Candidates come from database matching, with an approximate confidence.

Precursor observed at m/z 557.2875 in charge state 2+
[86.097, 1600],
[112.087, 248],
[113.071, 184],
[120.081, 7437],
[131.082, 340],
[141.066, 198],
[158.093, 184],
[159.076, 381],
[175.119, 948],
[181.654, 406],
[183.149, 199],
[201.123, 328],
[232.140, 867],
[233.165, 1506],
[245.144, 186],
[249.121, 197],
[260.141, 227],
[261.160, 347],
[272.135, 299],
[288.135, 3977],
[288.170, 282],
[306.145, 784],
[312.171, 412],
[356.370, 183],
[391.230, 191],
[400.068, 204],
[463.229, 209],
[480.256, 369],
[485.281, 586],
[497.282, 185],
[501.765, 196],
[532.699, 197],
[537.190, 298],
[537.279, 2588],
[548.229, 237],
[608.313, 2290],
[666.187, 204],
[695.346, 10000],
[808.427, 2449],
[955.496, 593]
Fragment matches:
695.346: y7
120.081: immonium F
288.135: b3-H2O
537.279: y5
808.427: y8
608.313: y6
86.097: immonium L/I
233.165: internal FI-CO
175.119: y1
306.145: b3
955.496: y9
159.076: b2
480.256: y4
261.160: internal FI
131.082: a2
201.123: internal IS
112.087: immonium R-NH3
260.141: y5-H2O²⁺
463.229: y4-NH3
141.066: b2-H2O
249.121: internal TF
158.093: y1-NH3
Candidate peptides:
#1 GTFISAGGFTR	0.99
Mods: none | Monoisotopic mass: 1112.5615 Da | Explained intensity: 88% | Bonds covered: 7 of 10 | Precursor neutral mass: 1112.560 Da | Order taken from the database: G1-T2, G8-T10

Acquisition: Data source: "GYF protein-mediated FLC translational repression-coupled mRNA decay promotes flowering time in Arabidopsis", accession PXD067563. Taxon: Arabidopsis thaliana. Sample conditions: material: seedlings; time: 1 week old; genotype: wild type; treatment: GFP-Trap pull-down; extract: GFP-Trap immunoprecipitate, on-bead digest. The sample was digested using trypsin. Fragmentation: HCD; instrument: Orbitrap Eclipse.